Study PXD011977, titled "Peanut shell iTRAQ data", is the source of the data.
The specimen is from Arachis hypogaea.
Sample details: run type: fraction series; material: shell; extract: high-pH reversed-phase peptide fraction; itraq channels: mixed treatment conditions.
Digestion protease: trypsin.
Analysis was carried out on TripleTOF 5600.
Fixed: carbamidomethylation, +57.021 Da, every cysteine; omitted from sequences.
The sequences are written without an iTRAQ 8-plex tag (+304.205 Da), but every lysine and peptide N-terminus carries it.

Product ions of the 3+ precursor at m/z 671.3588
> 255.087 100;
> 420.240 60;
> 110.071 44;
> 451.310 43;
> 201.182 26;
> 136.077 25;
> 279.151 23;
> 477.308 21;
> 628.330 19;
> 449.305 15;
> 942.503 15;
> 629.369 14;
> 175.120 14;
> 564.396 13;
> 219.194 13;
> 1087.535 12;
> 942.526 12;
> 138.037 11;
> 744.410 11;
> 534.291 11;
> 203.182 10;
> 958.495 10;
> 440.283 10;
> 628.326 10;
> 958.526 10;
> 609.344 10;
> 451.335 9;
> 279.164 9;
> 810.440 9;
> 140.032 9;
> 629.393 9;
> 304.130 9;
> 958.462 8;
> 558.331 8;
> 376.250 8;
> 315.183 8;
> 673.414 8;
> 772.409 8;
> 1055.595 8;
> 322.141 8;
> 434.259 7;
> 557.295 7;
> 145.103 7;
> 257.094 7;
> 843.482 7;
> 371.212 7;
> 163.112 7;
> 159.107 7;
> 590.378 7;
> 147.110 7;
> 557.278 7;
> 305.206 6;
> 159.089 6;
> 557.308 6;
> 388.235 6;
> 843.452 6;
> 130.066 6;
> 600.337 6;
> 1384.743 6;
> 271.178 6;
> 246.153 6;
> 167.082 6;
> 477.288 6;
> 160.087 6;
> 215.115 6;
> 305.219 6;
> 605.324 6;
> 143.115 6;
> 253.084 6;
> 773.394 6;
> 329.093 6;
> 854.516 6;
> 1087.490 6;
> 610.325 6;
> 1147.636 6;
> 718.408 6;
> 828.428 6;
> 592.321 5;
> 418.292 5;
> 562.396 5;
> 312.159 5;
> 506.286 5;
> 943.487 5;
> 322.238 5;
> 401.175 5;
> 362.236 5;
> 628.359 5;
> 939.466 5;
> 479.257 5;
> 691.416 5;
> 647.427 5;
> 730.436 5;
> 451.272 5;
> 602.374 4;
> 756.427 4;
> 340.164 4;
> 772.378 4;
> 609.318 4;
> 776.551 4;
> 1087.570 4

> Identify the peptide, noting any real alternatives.
DHAISELGIYGTYLR [99%]

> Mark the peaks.
110.07: imm(H) | 136.08: imm(Y) | 175.12: y1 | 271.18: y2-NH3 | 279.15: b2^2 | 304.13: int. YGT-H2O | 322.14: int. YGT | 371.21: b4^2 | 420.24: b1 | 451.27: y3 | 479.26: b6^2 | 557.30: b2 | 600.34: a3 | 609.34: y5 | 610.33: b3-H2O | 628.33: b3 | 772.41: y6 | 810.44: b5-H2O | 939.47: b6-H2O | 942.50: y8 | 1055.60: y9 | 1384.74: y12

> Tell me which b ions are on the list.
b1, b2, b3, b4 and b6.

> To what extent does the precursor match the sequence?
Calculated m/z: 671.3633; error: -6.7 ppm.

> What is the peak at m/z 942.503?
Ion y8 is the peak at m/z 942.503: the last 8 residues (GIYGTYLR), charge 1+.

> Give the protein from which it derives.
Glutathione synthetase (Ahy_A06g027428, A0A445CNM9), residues 510 to 524.